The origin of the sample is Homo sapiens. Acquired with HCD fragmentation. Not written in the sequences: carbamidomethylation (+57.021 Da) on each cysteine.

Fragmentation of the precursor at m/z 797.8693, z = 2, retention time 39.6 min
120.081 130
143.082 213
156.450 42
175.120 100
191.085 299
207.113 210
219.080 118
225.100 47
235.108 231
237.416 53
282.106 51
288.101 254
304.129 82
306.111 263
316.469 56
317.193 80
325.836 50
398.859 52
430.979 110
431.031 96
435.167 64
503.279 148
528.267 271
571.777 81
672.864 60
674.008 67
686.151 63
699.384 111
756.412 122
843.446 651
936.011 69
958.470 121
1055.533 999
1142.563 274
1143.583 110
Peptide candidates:
  SMSFSPDSGPVWAAR	firm, 99%
PTMs: none
From protein: Cytochrome P450 1A1 (CYP1A1, P04798)
Location: 120-134
Organism: Homo sapiens
Measured neutral mass: 1593.724 Da
Fragment matches:
120.081 130 immonium F
143.082 213 int. AA
156.450 42 n/a
175.120 100 y1
191.085 299 a2
207.113 210 int. SF-CO
219.080 118 b2
225.100 47 n/a
235.108 231 int. SF
237.416 53 n/a
282.106 51 n/a
288.101 254 b3-H2O
304.129 82 n/a
306.111 263 b3
316.469 56 n/a
317.193 80 y3
325.836 50 n/a
398.859 52 n/a
430.979 110 n/a
431.031 96 n/a
435.167 64 b4-H2O
503.279 148 y4
528.267 271 y10++
571.777 81 y11++
672.864 60 n/a
674.008 67 n/a
686.151 63 n/a
699.384 111 y6
756.412 122 y7
843.446 651 y8
936.011 69 n/a
958.470 121 y9
1055.533 999 y10
1142.563 274 y11
1143.583 110 n/a